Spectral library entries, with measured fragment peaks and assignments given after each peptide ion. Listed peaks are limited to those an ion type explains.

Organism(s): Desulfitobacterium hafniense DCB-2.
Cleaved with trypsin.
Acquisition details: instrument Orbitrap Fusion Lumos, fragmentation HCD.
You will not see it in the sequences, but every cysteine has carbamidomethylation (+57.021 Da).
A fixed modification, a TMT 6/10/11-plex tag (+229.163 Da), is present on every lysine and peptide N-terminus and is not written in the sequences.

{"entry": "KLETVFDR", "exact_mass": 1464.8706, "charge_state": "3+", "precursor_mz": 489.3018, "mz_array": [112.088, 120.082, 158.094, 175.121, 230.173, 263.106, 273.123, 290.150, 294.222, 350.765, 415.287, 420.193, 437.220, 456.806, 465.811, 483.301, 483.635, 515.346, 536.290, 588.882, 637.339, 646.394, 646.896, 766.383, 879.468], "intensity_array": [0.042, 0.179, 0.130, 1.000, 0.418, 0.045, 0.121, 0.044, 0.134, 0.064, 0.333, 0.093, 0.075, 0.056, 0.437, 0.041, 0.047, 0.244, 0.060, 0.063, 0.151, 0.207, 0.275, 0.074, 0.105], "ann": ["immonium R-17", "immonium F", "y1-17", "y1", "intact tag", "int. FD", "y2-17", "y2", "b1^2+", "b2^2+", "b3^2+", "y3-17", "y3", "b4-18^2+", "b4^2+", "p-18^3+", "p-18^3+ iso1", "b5^2+", "y4", "b6^2+", "y5", "b7^2+", "b7^2+ iso1", "y6", "y7"]}
Match confidence: high